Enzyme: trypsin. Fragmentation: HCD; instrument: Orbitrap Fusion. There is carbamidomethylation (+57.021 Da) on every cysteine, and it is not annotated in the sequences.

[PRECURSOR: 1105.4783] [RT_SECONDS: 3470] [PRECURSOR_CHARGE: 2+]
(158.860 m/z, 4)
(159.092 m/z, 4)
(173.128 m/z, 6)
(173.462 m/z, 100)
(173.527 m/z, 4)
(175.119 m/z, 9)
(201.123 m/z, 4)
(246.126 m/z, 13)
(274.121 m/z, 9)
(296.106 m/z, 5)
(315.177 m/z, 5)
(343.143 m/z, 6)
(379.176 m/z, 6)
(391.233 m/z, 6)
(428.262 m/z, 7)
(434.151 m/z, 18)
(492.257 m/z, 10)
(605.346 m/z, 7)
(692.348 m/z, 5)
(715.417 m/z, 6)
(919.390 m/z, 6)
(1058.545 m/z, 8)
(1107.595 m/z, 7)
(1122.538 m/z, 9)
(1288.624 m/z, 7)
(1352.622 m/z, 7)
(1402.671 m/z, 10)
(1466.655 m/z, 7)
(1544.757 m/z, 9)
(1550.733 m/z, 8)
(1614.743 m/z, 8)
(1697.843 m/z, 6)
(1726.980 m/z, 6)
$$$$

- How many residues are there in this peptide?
  The peptide is 18 residues long.

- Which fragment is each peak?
  175.119: y1, 379.176: y3, 492.257: y4, 605.346: y5, 1122.538: y10, 1352.622: y12, 1466.655: y13, 274.121: b2, 434.151: b3, 315.177: y3-CH4SO, 428.262: y4-CH4SO, 1058.545: y10-CH4SO, 1288.624: y12-CH4SO, 1402.671: y13-CH4SO, 246.126: a2

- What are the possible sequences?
  1. CLCYFNTETNCAAILGM[Oxidation]R (confidence 99%)

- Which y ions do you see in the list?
  y1, y3, y4, y5, y10, y12 and y13.

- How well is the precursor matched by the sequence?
  Error -0.2 ppm vs. calculated m/z 1105.4785.

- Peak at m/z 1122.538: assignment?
  Assignment for m/z 1122.538: y10, i.e. the last 10 residues (TNCAAILGMR), charge 1+.